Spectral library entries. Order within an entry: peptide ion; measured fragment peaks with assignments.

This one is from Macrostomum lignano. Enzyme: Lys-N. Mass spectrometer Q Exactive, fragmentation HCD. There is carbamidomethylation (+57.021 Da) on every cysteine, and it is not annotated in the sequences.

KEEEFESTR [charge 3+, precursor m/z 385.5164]
(101.072, 3), (101.108, 2) a1, (102.056, 30) imm(E), (103.055, 4), (105.034, 2), (110.072, 15), (112.088, 4) imm(R-17), (113.072, 2),
(115.087, 6), (116.071, 23), (120.081, 100) imm(F), (129.066, 2), (129.103, 32), (130.050, 6), (132.077, 3), (136.076, 6),
(141.102, 2), (156.077, 3), (158.093, 8) y1-17, (159.077, 2), (161.092, 3) internal ST-28, (169.097, 2), (171.077, 2) internal ST-18, (175.119, 29) y1,
(183.113, 2), (189.088, 3) internal ST, (195.113, 6), (209.479, 9), (212.140, 2), (213.124, 6), (231.113, 3), (231.149, 3),
(240.135, 10) b2-18, (241.082, 4) internal EE-18, (241.118, 2) b2-17, (249.124, 2), (251.167, 4), (258.145, 7) b2, (259.093, 3) internal EE, (259.140, 5) y2-17,
(270.648, 3), (276.167, 9) y2, (297.193, 2), (328.162, 4), (351.167, 4), (363.199, 53) y3, (369.177, 6) b3-18, (387.187, 5) b3,
(388.131, 2), (403.231, 2), (405.213, 3), (433.274, 2), (456.220, 4), (474.232, 23) y4-18, (480.209, 3), (488.232, 2) a4,
(492.242, 23) y4, (498.220, 6) b4-18, (516.231, 11) b4, (540.290, 2), (635.304, 2) a5, (645.290, 3) b5-18, (655.316, 2), (663.299, 5) b5
Estimated probability: 99%

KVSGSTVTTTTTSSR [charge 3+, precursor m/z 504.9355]
(101.072, 5), (102.056, 13), (106.051, 6), (110.072, 50), (112.088, 9) imm(R-17), (113.072, 5), (115.087, 10), (116.071, 8),
(120.081, 6), (129.103, 100), (130.050, 7), (130.087, 12), (148.061, 10), (156.077, 10), (157.098, 7), (158.093, 6) y1-17,
(159.077, 6), (167.082, 6), (169.098, 6), (173.129, 5), (175.109, 12), (175.120, 17) y1, (183.150, 8), (185.092, 15),
(203.103, 11), (211.304, 8), (211.319, 6), (217.109, 5) y4-17^2, (237.135, 7), (245.124, 5) y2-17, (251.151, 6), (269.161, 38),
(271.152, 5), (308.656, 7), (315.131, 7), (349.183, 13) y3, (359.181, 7), (374.194, 8), (392.206, 10), (396.189, 5),
(408.236, 11), (409.705, 6), (414.199, 8), (418.220, 8), (437.223, 5), (450.231, 31) y4, (488.262, 6), (542.295, 14) b6-18,
(551.280, 43) y5, (560.305, 24) b6, (605.317, 6), (616.304, 7), (631.375, 6) a7, (639.346, 6), (652.327, 32) y6, (659.375, 17) b7,
(675.345, 7), (694.367, 7), (717.352, 9), (742.414, 6) b8-18, (746.383, 6), (753.376, 18) y7, (818.402, 15), (854.423, 15) y8
Estimated probability: 99%

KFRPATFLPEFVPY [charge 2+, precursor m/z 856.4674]
(101.072, 1), (102.055, 1) imm(E), (110.072, 3), (116.071, 2), (120.081, 17) imm(F), (129.103, 7), (136.076, 4) imm(Y), (159.092, 1),
(169.097, 1) internal PA, (169.134, 1) internal VP-28, (178.054, 2), (182.082, 2) y1, (183.150, 2) internal LP-28, (197.129, 2) internal VP, (199.108, 5) internal PE-28, (201.124, 1),
(209.317, 4), (211.144, 2) internal LP, (219.150, 2), (227.103, 17) internal PE, (233.129, 2), (233.166, 1), (244.129, 2), (249.124, 1) internal TF,
(279.134, 100) y2, (346.177, 2), (374.172, 14) internal PEF, (378.203, 3) y3, (417.214, 1) internal PATF, (432.273, 3) b3, (445.244, 3), (467.288, 2),
(473.240, 3) internal PEFV, (481.285, 4) b8^2, (529.812, 2) b9^2, (537.791, 2), (580.338, 1), (580.838, 1), (587.325, 1), (594.333, 7) b10^2,
(611.326, 2), (653.870, 4), (654.372, 4), (660.858, 2), (667.867, 5) b11^2, (703.407, 2), (717.403, 2) b12^2, (848.481, 3) b7,
(933.569, 5) a8, (944.536, 1) b8-17, (961.564, 13) b8, (989.508, 1), (1159.659, 1) a10, (1187.659, 7) b10, (1306.731, 4) a11, (1334.729, 6) b11,
(1405.801, 28) a12, (1433.795, 12) b12
Estimated probability: 99%

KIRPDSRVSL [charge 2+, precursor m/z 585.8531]
(101.072, 4), (101.108, 3) a1, (102.056, 4), (110.072, 20), (112.087, 6) imm(R-17), (115.087, 5), (116.071, 4), (120.081, 5),
(129.066, 2), (129.103, 44), (130.050, 3), (132.102, 5) y1, (133.043, 4), (133.061, 2), (136.076, 5), (147.077, 3),
(155.082, 3), (156.077, 3), (157.109, 3), (169.098, 3) internal VS-18, (173.129, 4), (175.119, 5), (179.049, 4), (185.092, 2),
(187.108, 5) internal VS, (197.165, 4), (201.124, 3) y2-18, (217.082, 3), (219.134, 10) y2, (226.119, 3), (227.114, 3), (242.186, 3) b2,
(321.069, 2), (339.079, 3), (398.288, 15) b3, (418.741, 5) b7-17^2, (427.254, 15) b7^2, (448.252, 11), (454.278, 4), (462.791, 3),
(465.263, 4) y8^2, (468.276, 3) b8-17^2, (476.789, 4) b8^2, (511.299, 2) b9-18^2, (511.792, 4) b9-17^2, (520.305, 7) b9^2, (520.798, 12), (529.310, 100),
(538.383, 2), (561.337, 59) y5, (564.842, 2), (568.336, 3), (568.828, 3), (570.847, 3), (576.848, 11) precursor-18^2, (577.341, 33) precursor-17^2,
(593.341, 5) b5-17, (610.368, 50) b5, (660.333, 3), (773.416, 18) y7, (836.476, 4) b7-17, (907.551, 2), (912.493, 3) y8-17, (935.542, 3) b8-17
Estimated probability: 99%

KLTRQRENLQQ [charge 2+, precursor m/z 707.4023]
(101.072, 9) imm(Q), (101.108, 3) a1, (110.072, 5), (129.103, 32), (130.050, 8) y1-17, (147.077, 14) y1, (175.119, 2), (197.165, 3),
(240.098, 3), (241.082, 4), (242.150, 3) internal LQ, (242.187, 3) b2, (257.125, 12) y2-18, (258.109, 12) y2-17, (275.135, 7) y2, (392.252, 3) b6^2,
(456.773, 11) b7^2, (457.314, 2), (465.286, 6), (496.768, 4), (499.337, 6) b4, (500.298, 2), (505.282, 10) b8-17^2, (513.795, 8) b8^2,
(536.289, 3) y8^2, (547.826, 11), (556.340, 9), (561.824, 9) b9-17^2, (570.337, 11) b9^2, (578.848, 3), (586.812, 3) y9^2, (611.856, 5),
(613.355, 3), (613.856, 3), (617.341, 5), (620.370, 11), (625.853, 15) b10-17^2, (634.366, 27) b10^2, (643.371, 58), (668.870, 2),
(676.379, 3), (676.881, 5), (678.872, 2), (681.372, 2), (681.862, 4), (684.891, 17), (685.391, 21), (689.884, 4),
(690.376, 15), (698.397, 12) precursor-18^2, (698.889, 100) precursor-17^2, (741.476, 3), (783.496, 2) b6, (787.407, 4) y6, (895.511, 2) b7-17, (898.447, 2) y7-17,
(915.468, 6) y7, (992.525, 2), (1009.554, 5) b8-17, (1094.654, 5), (1122.642, 7) b9-17, (1155.588, 6) y9-17, (1250.686, 3), (1268.675, 4) y10-17
Estimated probability: 99%